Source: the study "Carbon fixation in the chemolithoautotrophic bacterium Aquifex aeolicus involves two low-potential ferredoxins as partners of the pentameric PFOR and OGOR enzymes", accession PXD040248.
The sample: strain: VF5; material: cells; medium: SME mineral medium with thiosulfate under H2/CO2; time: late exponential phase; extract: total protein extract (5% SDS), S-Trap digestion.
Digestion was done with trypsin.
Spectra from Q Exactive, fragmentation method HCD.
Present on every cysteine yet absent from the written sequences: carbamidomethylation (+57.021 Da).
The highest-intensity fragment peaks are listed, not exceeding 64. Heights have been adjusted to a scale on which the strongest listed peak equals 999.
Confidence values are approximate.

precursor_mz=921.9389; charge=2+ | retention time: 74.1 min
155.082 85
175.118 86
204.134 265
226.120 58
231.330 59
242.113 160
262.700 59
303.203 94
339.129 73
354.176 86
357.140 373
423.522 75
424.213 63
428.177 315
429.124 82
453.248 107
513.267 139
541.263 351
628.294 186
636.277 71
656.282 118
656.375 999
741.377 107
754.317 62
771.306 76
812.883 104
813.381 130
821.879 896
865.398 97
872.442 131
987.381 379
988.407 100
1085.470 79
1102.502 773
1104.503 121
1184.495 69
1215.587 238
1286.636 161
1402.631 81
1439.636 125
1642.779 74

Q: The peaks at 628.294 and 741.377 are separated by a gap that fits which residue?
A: The interval measures 113.083 and matches leucine or isoleucine (L/I), residue mass 113.084.

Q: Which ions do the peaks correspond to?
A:
  155.082 int PG
  204.134 y2+
  226.120 int PQ
  242.113 int SPG
  303.203 y3+
  354.176 int PQQ
  357.140 int PGSD
  428.177 int PGSDA
  453.248 int PQQV
  541.263 int PGSDAI
  628.294 b7+
  656.375 y6+
  741.377 b8+
  812.883 y16-H2O++
  813.381 y16-H2O++ iso1
  821.879 y16++
  865.398 y17++
  872.442 y8+
  1085.470 y10-NH3+
  1102.502 y10+
  1215.587 y11+

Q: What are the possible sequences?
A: LSPGSDAIN(+0.98)DTDPQQVGK
How sure: highly likely, 90%
Lower-ranked matches: none